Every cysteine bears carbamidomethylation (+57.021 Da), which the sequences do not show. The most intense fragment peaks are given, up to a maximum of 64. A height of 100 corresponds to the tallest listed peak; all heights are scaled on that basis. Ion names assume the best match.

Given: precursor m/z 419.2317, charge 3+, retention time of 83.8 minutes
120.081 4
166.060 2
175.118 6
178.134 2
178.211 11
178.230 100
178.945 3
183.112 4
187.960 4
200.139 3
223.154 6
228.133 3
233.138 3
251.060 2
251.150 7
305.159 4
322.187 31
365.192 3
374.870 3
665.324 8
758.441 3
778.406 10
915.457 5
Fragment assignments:
322.187	y2
778.406	y6
665.324	y5
175.118	y1
915.457	y7
120.081	Imm-F
305.159	y2-NH3
228.133	b2
365.192	internal NLH
200.139	a2
Putative peptide: LNLHLVEDFR
Chance of being right: 0.99
Other candidates: none
PTMs: none
Chemical formula: C57H90N16O16
Calculated mass: 1254.6721 Da
Mass error: +1.0 ppm
Share of listed intensity explained: 34%
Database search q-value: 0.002
Measured neutral mass: 1254.673 Da
Order not shown by the fragments: L1-N2, V6-D8

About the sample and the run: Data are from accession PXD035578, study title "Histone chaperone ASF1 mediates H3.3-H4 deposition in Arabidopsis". The sample comes from Arabidopsis thaliana. Co-immunoprecipitation of epitope-tagged ASF1 from young inflorescences; urea digestion with Lys-C and trypsin; C18 desalting; 140 min nano-LC gradient on an in-house ReproSil C18 column; Orbitrap Fusion/Lumos MS/MS. Peptides were produced with trypsin as the protease. Ion dissociation was performed by HCD.